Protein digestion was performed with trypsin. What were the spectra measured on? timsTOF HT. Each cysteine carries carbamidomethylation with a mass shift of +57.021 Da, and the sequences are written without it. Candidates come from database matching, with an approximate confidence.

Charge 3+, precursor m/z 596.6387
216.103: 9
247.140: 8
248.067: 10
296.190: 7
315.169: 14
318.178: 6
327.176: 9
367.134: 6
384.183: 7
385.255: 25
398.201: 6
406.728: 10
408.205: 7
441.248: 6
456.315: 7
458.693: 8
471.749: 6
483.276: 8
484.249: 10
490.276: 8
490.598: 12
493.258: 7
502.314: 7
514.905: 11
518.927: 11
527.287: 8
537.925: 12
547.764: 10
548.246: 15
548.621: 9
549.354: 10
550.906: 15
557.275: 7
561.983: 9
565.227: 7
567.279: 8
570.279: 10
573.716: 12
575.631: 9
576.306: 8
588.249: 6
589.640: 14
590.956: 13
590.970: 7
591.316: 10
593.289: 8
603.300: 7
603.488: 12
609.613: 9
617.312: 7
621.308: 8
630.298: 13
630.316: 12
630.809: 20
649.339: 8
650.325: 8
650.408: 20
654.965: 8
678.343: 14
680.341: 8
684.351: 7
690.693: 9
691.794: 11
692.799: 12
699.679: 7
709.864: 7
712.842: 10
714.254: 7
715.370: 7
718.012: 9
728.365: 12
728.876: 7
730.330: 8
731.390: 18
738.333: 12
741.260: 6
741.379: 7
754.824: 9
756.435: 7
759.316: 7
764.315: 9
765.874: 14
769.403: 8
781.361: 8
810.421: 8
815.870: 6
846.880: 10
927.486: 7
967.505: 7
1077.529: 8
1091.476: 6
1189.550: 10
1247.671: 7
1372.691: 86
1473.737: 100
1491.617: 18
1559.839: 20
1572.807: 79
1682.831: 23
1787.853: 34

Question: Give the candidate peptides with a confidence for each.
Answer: SQVTIEYSDDHKPIR (confidence 99%)

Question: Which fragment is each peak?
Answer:
y12	1473.737
y11	1372.691
y13	1572.807
y3	385.255
y14-H2O	1682.831
y5	650.408
b3	315.169
y11-NH3^2+	678.343
precursor-NH3^3+	590.956
y10^2+	630.298
y12-H2O^2+	728.365
y8^2+	484.249
y10-H2O^2+	621.308
y9-NH3^2+	557.275
y8	967.505
b4-H2O	398.201